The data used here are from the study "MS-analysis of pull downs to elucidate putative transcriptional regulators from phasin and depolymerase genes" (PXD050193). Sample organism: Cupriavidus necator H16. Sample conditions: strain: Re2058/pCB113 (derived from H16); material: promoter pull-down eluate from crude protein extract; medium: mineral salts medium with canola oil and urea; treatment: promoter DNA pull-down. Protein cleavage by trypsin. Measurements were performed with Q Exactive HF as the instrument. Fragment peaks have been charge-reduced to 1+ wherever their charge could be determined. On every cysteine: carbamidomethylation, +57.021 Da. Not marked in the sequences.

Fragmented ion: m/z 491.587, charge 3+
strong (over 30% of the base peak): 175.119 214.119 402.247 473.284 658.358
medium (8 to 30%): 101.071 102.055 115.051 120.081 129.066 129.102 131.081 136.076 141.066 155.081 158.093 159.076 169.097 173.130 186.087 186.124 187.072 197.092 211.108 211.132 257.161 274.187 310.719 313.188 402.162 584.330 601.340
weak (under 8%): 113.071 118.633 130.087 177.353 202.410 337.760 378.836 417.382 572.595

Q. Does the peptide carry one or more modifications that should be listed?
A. No.

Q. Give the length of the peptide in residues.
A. 16 amino acid residues.

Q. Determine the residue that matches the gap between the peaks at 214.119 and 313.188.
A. gap=99.069; residue=valine (V); residue mass=99.068

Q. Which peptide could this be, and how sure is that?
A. VNVTGGGETGQAGAVR
Assignment confidence: 99%

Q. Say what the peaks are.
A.
175.119 → y(1)
274.187 → y(2)
402.247 → y(4)
473.284 → y(5)
601.340 → y(6)
658.358 → y(7)
214.119 → b(2)
313.188 → b(3)
158.093 → y(1)-NH3
257.161 → y(2)-NH3
197.092 → b(2)-NH3
186.124 → a(2)
115.051 → internal-GG
129.066 → internal-AG
131.081 → internal-TG-CO
141.066 → internal-TG-H2O
159.076 → internal-TG
186.087 → internal-GQ
187.072 → internal-GE
101.071 → imm. Q
102.055 → imm. E

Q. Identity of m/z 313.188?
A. m/z 313.188 = b(3); the first 3 residues (VNV), charge 1+.